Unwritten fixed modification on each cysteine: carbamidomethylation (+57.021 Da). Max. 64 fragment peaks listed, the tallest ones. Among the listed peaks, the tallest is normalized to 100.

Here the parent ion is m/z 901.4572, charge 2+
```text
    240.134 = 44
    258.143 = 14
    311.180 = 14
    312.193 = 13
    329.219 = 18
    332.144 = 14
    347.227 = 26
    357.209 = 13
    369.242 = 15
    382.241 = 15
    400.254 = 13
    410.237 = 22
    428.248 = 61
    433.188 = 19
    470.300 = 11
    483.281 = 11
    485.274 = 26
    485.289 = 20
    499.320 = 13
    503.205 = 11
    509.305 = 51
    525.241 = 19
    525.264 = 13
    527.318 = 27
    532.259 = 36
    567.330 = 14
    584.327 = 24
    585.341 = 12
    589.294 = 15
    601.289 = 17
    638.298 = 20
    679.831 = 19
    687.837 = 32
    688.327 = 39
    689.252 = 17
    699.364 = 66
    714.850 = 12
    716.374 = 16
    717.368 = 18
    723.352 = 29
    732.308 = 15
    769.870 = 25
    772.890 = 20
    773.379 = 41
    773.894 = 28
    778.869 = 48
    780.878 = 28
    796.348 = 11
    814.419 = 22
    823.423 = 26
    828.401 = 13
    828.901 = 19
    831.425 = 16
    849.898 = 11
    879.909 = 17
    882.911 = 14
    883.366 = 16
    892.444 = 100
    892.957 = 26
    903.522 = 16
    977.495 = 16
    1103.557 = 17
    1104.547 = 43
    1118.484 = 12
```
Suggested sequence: GTVVAVGN(deam)GSKDHTMTVK, probability 95%
Calculated mass: 1800.9040 Da
Explained intensity: 48%
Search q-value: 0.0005
Annotated peaks:
240.134  b3-H2O
258.143  b3
329.219  y3-H2O
347.227  y3
357.209  b4
400.254  a5
410.237  b5-H2O
428.248  b5
499.320  a6
509.305  b6-H2O
527.318  b6
638.298  y12++
687.837  y13++
699.364  b8
716.374  y6
723.352  y14++
769.870  b16-H2O++
772.890  y15++
778.869  b16++
828.401  b17++
828.901  b17++ isotope
892.444  prec-H2O++
1103.557  y10

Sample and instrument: Sample source (organism): Flavobacterium sp. F52. Protein cleavage by trypsin. Mass spectrometer: Orbitrap Fusion.